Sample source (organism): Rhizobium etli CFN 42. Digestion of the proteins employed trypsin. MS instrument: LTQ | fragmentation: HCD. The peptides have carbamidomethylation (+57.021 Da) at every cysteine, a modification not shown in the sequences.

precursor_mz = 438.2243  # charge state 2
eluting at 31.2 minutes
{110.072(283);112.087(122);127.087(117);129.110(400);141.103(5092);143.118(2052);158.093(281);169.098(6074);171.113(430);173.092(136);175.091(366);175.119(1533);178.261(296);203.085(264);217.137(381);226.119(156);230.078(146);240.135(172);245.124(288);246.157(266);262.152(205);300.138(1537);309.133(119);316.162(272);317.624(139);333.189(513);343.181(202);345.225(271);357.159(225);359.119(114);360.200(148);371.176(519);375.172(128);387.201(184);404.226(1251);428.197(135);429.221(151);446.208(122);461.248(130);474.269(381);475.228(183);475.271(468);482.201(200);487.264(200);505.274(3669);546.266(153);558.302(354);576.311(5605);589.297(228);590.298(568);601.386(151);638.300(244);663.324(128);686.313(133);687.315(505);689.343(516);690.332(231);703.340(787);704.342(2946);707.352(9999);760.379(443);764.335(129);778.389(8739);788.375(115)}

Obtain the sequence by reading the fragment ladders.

Since the precursor at m/z 438.2243 has charge 2+, its neutral mass is 874.434 Da.

y series from the C-terminal end, starting value H2O + H+ (19.018):
y1 175.119: +156.101 = R
y2 262.152: +87.033 = S
y3 333.189: +71.037 = A
y4 404.226: +71.037 = A
y5 505.274: +101.048 = T
y6 576.311: +71.037 = A
y7 707.352: +131.041 = M
y8 778.389: +71.037 = A
Step from the last y ion to MH+: 97.05 = P

We read the b series from the N-terminus, starting from a proton (1.007):
b2 169.098: +168.091 = a gap that could be A + P
b3 300.138: +131.040 = M
b4 371.176: +71.038 = A

The matched peptide reads PAMATAASR and has a calculated mass of 874.433 Da.

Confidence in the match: 99%
Peaks accounted for: 112.09 [imm R-NH3]; 141.10 [a2]; 158.09 [y1-NH3]; 169.10 [b2]; 173.09 [internal-AT]; 175.09 [internal-AM-CO]; 175.12 [y1]; 203.09 [internal-AM]; 245.12 [y2-NH3]; 262.15 [y2]; 300.14 [b3]; 316.16 [y3-NH3]; 333.19 [y3]; 343.18 [a4]; 371.18 [b4]; 375.17 [internal-AMAT]; 387.20 [y4-NH3]; 404.23 [y4]; 429.22 [parent-H2O^2]; 487.26 [y5-H2O]; 505.27 [y5]; 558.30 [y6-H2O]; 576.31 [y6]; 689.34 [y7-H2O]; 690.33 [y7-NH3]; 707.35 [y7]; 760.38 [y8-H2O]; 778.39 [y8]